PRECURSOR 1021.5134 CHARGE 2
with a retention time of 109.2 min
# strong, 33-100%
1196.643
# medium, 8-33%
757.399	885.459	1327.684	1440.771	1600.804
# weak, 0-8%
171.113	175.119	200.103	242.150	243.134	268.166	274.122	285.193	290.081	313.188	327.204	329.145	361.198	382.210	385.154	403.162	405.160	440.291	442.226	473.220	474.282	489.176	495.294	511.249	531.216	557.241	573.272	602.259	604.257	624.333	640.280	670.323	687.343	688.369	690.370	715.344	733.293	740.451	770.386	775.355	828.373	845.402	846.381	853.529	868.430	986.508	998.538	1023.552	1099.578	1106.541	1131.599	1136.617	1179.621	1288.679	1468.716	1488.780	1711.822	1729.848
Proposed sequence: AGAIEC(+57.02)LMPTIQPADLWR (firm)
Modifications: carbamidomethylation on C6
Elemental formula: C90H144N24O26S2
Matched intensity: 81%
Protein: Proline--tRNA ligase (proS, A0A3G8M1S3)
Order not shown by the fragments: A1-A3, P13-D15
Matched peaks: y1+ +R = 175.119, y2+ +W = 361.198, y3+ +L = 474.282, y6+ +PAD = 757.399, y7+ +Q = 885.459, y8+ +I = 998.538, y9+ +T = 1099.578, y10+ +P = 1196.643, y11+ +M = 1327.684, y12+ +L = 1440.771, y13+ +C(+57.02) = 1600.804, y14+ +E = 1729.848, b3+ +AGA = 200.103, b4+ +I = 313.188, b5+ +E = 442.226, b6+ +C(+57.02) = 602.259, b7+ +L = 715.344, b8+ +M = 846.381, y7-NH3+ = 868.430, y10-NH3+ = 1179.621, y14-H2O+ = 1711.822, b8-H2O+ = 828.373, a4+ = 285.193, internal IQ = 242.150, internal IE = 243.134, internal C(+57.02)L = 274.122, internal EC(+57.02) = 290.081, internal IEC(+57.02)-H2O = 385.154, internal IEC(+57.02) = 403.162, internal C(+57.02)LM = 405.160

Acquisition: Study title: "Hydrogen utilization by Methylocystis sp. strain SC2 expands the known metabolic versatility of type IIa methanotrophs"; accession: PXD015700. Sample species: Methylocystis hydrogenophila. Conditions of this sample: strain: SC2; material: cells. The sample was digested using trypsin. The instrument in this experiment was Q Exactive.